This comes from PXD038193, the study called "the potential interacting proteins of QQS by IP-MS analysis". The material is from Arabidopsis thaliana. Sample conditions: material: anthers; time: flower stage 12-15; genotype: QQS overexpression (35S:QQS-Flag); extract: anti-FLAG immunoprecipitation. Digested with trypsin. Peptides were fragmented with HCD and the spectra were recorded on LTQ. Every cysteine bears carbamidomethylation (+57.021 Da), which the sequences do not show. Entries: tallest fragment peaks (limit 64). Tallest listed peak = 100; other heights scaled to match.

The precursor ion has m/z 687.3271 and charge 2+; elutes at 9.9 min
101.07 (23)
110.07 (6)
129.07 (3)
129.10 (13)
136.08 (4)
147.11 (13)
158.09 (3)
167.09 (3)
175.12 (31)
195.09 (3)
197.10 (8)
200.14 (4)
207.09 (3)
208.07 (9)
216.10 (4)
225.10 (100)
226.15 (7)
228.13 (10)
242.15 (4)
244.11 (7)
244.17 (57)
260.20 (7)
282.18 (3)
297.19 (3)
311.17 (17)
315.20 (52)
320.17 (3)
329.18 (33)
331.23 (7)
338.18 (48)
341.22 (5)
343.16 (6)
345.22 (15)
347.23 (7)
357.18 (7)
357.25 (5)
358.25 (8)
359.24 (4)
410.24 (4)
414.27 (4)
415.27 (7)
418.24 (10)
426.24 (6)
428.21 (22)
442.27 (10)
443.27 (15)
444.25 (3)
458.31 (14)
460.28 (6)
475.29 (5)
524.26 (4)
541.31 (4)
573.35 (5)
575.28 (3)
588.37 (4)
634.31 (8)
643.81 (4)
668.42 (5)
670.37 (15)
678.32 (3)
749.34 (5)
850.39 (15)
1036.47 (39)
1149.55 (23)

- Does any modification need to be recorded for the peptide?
  No reportable modification.

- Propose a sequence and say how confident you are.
  #1 SHIWTDTDKDR	0.99

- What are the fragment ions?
  225.10: b2
338.18: b3
1036.47: y8
175.12: y1
1149.55: y9
850.39: y7
418.24: y3
634.31: y5
197.10: a2
110.07: imm H
749.34: y6
524.26: b4
643.81: y10²⁺
320.17: b3-H2O
678.32: parent-H2O²⁺
158.09: y1-NH3
207.09: b2-H2O
575.28: y9²⁺